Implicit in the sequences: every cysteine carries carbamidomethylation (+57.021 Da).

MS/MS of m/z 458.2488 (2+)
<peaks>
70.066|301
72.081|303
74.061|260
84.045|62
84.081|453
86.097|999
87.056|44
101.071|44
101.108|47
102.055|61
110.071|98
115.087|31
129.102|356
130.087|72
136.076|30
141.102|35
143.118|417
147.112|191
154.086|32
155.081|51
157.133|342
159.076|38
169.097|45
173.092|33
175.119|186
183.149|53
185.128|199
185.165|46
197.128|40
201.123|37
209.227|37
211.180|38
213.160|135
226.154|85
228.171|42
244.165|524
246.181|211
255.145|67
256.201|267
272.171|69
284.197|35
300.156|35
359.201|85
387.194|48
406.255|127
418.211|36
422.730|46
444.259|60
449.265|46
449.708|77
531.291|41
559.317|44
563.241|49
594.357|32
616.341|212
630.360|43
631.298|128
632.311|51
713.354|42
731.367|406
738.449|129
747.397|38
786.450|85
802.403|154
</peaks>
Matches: {"LADGTVSPR": "99%"}
Modified residues: none; Molecular formula: C38H66N12O14; Calculated monoisotopic mass: 914.4821 Da; Precursor error: +1.0 ppm; Intensity explained: 45%; Backbone bonds with an ion: 7 of 8; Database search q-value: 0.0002; Stretches of unproven order: T5-V6
Labelled peaks:
- 70.066: P immonium
- 72.081: V immonium
- 74.061: T immonium
- 86.097: L/I immonium
- 157.133: a2
- 159.076: GT internal
- 175.119: y1
- 185.128: b2
- 201.123: TV internal
- 255.145: y2-NH3
- 272.171: y2
- 300.156: b3
- 359.201: y3
- 559.317: y5
- 616.341: y6
- 713.354: y7-H2O
- 731.367: y7
- 802.403: y8

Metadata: The sample was sourced from Amycolatopsis mediterranei S699. Experimental condition: material: cells. The sample was digested using trypsin. Run on Q Exactive.